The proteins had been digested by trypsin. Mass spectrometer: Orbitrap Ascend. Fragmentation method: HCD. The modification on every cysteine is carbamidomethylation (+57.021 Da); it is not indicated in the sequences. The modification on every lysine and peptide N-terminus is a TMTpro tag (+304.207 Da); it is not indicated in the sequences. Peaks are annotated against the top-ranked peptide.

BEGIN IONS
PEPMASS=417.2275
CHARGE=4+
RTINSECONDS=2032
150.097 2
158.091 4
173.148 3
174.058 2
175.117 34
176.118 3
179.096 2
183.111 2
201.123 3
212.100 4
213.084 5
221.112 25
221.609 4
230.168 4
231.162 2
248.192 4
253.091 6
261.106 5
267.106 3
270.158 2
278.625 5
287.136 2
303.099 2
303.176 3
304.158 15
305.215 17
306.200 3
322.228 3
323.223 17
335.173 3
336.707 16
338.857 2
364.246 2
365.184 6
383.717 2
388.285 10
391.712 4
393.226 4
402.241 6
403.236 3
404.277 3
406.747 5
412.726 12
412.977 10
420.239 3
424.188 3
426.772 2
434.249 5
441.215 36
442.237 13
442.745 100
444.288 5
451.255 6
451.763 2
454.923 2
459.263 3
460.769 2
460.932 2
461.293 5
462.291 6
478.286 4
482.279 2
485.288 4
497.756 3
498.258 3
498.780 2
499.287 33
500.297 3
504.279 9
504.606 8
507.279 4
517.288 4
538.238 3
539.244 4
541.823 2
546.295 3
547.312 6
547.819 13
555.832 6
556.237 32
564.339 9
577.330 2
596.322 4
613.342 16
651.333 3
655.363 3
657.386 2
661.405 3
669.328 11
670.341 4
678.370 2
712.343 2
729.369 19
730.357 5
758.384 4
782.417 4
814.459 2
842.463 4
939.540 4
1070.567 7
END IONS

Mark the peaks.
{"y1": 175.117, "y2": 304.158, "y3": 441.215, "y3++": 221.112, "y4": 556.237, "y4++": 278.625, "y5": 669.328, "y5++": 335.173, "y6": 782.417, "y6++": 391.712, "y8++": 497.756, "b1++": 231.162, "b3++": 336.707, "b5++": 442.745, "b6++": 499.287, "b7++": 555.832, "b8++": 613.342, "b9+++": 454.923, "y1-NH3": 158.091, "y2-NH3": 287.136, "y3-NH3": 424.188, "y4-H2O": 538.238, "y5-H2O": 651.333, "b7-NH3++": 547.312, "precursor-H2O++++": 412.726, "precursor-NH3++++": 412.977, "internal PN": 212.100, "internal PD": 213.084, "internal DH": 253.091, "internal HE": 267.106, "y1 13C": 176.118, "y8++ 13C": 498.258}

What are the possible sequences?
RPNPDILDHER
Confidence: 99%

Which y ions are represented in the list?
y1, y2, y3, y4, y5, y6 and y8.

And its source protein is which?
Serine/arginine repetitive matrix protein 2 (SRRM2, Q9UQ35, Homo sapiens), residues 52 to 62 (other genes whose proteins hold it: 1).

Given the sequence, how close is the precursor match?
The theoretical m/z is 417.2303, which gives an error of -6.6 ppm.